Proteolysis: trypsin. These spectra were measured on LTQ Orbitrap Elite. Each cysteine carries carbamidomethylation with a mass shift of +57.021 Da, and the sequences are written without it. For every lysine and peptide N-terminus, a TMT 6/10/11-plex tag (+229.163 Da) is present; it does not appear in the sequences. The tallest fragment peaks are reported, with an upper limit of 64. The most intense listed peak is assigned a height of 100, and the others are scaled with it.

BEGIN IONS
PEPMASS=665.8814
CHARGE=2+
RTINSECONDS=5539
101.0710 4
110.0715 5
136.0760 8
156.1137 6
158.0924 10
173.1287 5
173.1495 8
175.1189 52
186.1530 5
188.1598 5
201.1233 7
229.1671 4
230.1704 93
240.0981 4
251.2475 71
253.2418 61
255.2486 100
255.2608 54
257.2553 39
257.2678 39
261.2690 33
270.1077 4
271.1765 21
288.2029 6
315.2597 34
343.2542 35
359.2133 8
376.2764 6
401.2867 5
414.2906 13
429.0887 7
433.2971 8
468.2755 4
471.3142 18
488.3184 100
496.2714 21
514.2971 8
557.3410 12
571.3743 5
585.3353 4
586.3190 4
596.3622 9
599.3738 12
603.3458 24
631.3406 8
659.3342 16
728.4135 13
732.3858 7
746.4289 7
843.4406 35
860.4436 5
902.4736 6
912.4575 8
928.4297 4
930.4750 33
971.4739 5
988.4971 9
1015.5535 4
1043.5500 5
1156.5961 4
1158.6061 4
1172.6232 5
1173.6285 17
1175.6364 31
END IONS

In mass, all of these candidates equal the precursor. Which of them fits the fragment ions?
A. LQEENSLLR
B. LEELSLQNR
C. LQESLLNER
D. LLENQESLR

Answer: A

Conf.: 0.98
Interpreted peaks:
- 488.32: y4
- 230.17: intact tag
- 175.12: y1
- 343.25: b1
- 843.44: b5
- 315.26: a1
- 930.48: b6
- 271.18: y2-17
- 471.31: b2
- 158.09: y1-17
- 988.50: y8
- 912.46: b6-18
- 902.47: a6
- 288.20: y2
- 860.44: y7
- 401.29: y3
- 971.47: y8-17
- 1043.55: b7
- 101.07: Imm-Q
- 585.34: y5-17